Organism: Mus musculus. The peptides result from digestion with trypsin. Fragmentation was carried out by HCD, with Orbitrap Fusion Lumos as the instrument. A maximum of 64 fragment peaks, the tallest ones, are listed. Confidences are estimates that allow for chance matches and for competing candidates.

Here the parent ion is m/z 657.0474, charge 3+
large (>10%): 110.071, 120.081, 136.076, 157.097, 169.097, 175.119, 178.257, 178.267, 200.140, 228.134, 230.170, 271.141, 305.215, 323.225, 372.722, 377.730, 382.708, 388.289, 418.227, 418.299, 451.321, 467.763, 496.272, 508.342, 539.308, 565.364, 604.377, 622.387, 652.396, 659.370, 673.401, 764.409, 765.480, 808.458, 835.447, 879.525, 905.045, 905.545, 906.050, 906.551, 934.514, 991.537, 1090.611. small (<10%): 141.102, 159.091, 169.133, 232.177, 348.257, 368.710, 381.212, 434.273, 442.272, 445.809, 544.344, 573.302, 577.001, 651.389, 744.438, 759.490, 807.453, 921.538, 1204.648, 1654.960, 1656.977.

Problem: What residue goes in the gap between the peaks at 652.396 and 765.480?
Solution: Here the gap is 113.084, a match for leucine or isoleucine (L/I) with its residue mass of 113.084.

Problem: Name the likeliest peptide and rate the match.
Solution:
#1 [+304.2071]-LWC[+57.0215]AVGVNLSGGK[+304.2071], probability 99%

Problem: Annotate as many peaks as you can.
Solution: internal VG 157.097, imm W 159.091, internal NL-CO 200.140, internal NL 228.134, internal GVN 271.141, tag ion 305.215, b1 418.299, y1 451.321, y2 508.342, y3 565.364, b2 604.377, y4 652.396, b3 764.409, y5 765.480, a4 807.453, b4 835.447, y6 879.525, b5 934.514, b6 991.537, b7 1090.611, b8 1204.648

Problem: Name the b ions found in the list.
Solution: b1, b2, b3, b4, b5, b6, b7 and b8.

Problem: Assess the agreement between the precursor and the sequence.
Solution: The deviation from the calculated m/z of 657.0443 is +4.7 ppm.